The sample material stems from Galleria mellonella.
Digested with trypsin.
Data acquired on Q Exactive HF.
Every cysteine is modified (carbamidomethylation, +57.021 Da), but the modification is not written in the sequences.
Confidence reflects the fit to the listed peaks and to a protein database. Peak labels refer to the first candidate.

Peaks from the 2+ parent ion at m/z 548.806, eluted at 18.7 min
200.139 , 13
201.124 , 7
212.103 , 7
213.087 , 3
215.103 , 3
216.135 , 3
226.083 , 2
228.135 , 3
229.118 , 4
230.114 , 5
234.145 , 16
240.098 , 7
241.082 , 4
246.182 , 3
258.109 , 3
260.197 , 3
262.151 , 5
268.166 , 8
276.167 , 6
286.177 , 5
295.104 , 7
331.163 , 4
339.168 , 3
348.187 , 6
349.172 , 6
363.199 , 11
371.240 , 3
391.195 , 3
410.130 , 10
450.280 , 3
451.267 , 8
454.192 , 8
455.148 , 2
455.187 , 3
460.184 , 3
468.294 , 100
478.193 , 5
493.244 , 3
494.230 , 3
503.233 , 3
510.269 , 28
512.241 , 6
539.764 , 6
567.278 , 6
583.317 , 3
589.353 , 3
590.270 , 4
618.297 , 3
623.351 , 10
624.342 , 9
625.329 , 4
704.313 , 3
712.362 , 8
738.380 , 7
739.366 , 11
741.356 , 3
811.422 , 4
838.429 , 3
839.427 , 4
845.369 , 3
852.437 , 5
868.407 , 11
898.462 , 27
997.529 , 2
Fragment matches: 371.240 [y3]; 468.294 [y4]; 583.317 [y5]; 712.362 [y6]; 811.422 [y7]; 898.462 [y8]; 997.529 [y9]; 286.177 [b3]; 450.280 [y4-H2O]; 451.267 [y4-NH3]; 268.166 [b3-H2O]
Top hit: VVSVEDPPVR
Certainty: very strong
Mods: none
Formula: C48H81N13O16
Backbone bonds with an ion: 7 of 9
From protein: Electron transfer flavoprotein subunit beta (LOC113519660, A0A6J1WWU4)
Location: 222-231
Species: Galleria mellonella
Stretches of unproven order: P8-R10